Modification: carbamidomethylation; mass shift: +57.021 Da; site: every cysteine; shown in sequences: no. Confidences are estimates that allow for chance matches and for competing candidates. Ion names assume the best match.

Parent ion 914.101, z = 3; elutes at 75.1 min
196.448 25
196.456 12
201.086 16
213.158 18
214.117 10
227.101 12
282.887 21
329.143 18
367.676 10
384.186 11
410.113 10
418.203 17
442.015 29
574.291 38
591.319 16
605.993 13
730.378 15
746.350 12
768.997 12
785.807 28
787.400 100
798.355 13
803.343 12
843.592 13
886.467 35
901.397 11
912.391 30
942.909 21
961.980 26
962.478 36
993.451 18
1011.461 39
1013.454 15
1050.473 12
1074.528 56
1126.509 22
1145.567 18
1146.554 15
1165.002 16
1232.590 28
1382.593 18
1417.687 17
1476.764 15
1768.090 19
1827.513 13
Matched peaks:
418.203 → y4
574.291 → y6
730.378 → y8
787.400 → y9
886.467 → y10
1074.528 → y12
1145.567 → y13
1232.590 → y14
1417.687 → y16
912.391 → b8
1011.461 → b9
798.355 → b16²⁺
993.451 → b9-H2O
1050.473 → b10-H2O
214.117 → internal-VGG
384.186 → internal-PTGQ
What it could be:
* SVMNHSQQVGGPTGQSAGMVGGVGVGGER	fairly confident, 90%
Explained intensity: 48%
Protein match: CCR4-NOT transcription complex subunit 2 (CNOT2, A0A671WLJ3)
Position in protein: 123-151
Protein's organism: Sparus aurata
Order not fixed by the main ion series: S1-Q8, G10-T13, G14-Q15, G18-M19, G22-V23, G24-V25, G26-R29

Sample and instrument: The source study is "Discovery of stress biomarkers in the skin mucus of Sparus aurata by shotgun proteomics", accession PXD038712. Sample origin: Sparus aurata. The sample: material: skin mucus; treatment: repeated net-handling. enzyme=trypsin. Acquisition instrument: Q Exactive.